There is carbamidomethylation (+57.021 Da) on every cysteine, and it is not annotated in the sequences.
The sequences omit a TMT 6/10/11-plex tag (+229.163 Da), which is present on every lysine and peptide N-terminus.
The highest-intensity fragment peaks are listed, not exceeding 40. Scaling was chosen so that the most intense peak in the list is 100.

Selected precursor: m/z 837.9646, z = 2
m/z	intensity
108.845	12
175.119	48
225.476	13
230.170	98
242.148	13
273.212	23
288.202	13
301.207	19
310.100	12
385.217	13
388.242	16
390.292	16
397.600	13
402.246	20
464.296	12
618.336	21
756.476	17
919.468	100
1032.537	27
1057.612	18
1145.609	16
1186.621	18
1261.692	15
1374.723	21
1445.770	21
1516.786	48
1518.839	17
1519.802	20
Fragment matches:
175.119 y1
230.170 intact tag
242.148 internal LQ
273.212 a1
288.202 y2
301.207 b1
385.217 y3-NH3
388.242 b2
402.246 y3
618.336 b4
756.476 y6
919.468 b7
1032.537 b8
1057.612 y9
1145.609 b9
1186.621 y10
1374.723 y12
Candidate sequences:
  ASTEATELLQNIR, probability 0.99
Modifications: only the fixed ones; Monoisotopic mass: 1673.9151 Da; Precursor error: -0.3 ppm; Bond coverage: 10 of 12; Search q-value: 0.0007; Source protein: Citron Rho-interacting kinase (CIT, O14578); Organism: Homo sapiens; Observed mass: 1673.915 Da

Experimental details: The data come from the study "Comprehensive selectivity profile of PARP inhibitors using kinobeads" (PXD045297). The sample is from Homo sapiens. enzyme=trypsin.